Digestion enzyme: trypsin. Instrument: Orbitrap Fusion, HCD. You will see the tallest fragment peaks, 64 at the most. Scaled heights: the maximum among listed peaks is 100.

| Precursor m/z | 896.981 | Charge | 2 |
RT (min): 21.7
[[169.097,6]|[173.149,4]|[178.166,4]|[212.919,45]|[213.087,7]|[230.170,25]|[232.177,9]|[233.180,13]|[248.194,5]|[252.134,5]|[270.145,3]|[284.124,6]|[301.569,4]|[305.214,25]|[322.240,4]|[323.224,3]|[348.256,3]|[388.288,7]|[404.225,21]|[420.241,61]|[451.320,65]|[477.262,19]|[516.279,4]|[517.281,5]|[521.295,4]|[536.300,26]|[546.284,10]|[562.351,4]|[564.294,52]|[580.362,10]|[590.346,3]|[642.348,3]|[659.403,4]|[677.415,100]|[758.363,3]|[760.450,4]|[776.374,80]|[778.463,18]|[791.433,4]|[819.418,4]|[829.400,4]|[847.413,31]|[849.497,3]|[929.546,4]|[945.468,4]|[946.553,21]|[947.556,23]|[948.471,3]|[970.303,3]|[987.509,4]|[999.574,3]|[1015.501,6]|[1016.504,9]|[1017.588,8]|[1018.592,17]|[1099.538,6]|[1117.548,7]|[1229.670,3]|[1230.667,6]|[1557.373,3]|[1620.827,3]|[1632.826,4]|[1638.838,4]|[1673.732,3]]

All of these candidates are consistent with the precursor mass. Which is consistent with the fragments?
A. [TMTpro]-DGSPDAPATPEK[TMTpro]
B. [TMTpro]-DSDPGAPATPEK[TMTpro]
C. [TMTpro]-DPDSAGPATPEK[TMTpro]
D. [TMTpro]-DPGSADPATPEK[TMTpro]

The answer is A. The number of matched b and y ions is 14 for A, 11 for B, 9 for C and 9 for D.

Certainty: 0.99
Peak assignments:
169.10	AP internal
213.09	PD internal
252.13	PAT-H2O internal
270.15	PAT internal
284.12	PDA internal
305.21	tag ion
420.24	b1
451.32	y1
477.26	b2
536.30	a3
546.28	b3-H2O
562.35	y2-H2O
564.29	b3
580.36	y2
659.40	y3-H2O
677.42	y3
758.36	b5-H2O
760.45	y4-H2O
776.37	b5
778.46	y4
819.42	a6
829.40	b6-H2O
847.41	b6
849.50	y5
946.55	y6
947.56	y6 M+1
987.51	a8
999.57	y7-H2O
1015.50	b8
1017.59	y7
1229.67	y9